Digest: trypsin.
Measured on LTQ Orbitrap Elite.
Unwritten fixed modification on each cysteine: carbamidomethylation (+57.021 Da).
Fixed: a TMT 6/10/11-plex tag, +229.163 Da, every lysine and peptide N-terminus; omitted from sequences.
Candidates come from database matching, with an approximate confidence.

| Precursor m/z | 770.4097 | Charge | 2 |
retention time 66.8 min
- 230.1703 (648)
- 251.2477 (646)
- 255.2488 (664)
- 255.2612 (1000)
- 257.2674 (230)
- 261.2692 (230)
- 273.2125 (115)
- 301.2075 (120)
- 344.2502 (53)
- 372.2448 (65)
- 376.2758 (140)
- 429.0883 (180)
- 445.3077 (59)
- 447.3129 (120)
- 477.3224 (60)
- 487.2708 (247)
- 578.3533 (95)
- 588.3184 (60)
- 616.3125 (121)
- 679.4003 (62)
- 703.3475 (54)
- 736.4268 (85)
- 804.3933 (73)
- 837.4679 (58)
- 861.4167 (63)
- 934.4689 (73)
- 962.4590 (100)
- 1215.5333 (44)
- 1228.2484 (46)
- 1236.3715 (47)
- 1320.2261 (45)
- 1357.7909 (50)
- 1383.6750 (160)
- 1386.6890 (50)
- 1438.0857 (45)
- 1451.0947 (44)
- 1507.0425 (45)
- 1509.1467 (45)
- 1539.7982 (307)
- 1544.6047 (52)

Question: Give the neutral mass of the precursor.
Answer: 1538.805 Da, obtained as 2 × (m/z − 1.00728).

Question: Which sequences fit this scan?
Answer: AADESTGTMAK - 0.99

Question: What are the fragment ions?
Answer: 230.1703: whole tag, 273.2125: a1, 301.2075: b1, 344.2502: a2, 372.2448: b2, 376.2758: y1, 447.3129: y2, 487.2708: b3, 578.3533: y3, 588.3184: a4, 616.3125: b4, 679.4003: y4, 703.3475: b5, 736.4268: y5, 804.3933: b6, 837.4679: y6, 861.4167: b7, 934.4689: a8, 962.4590: b8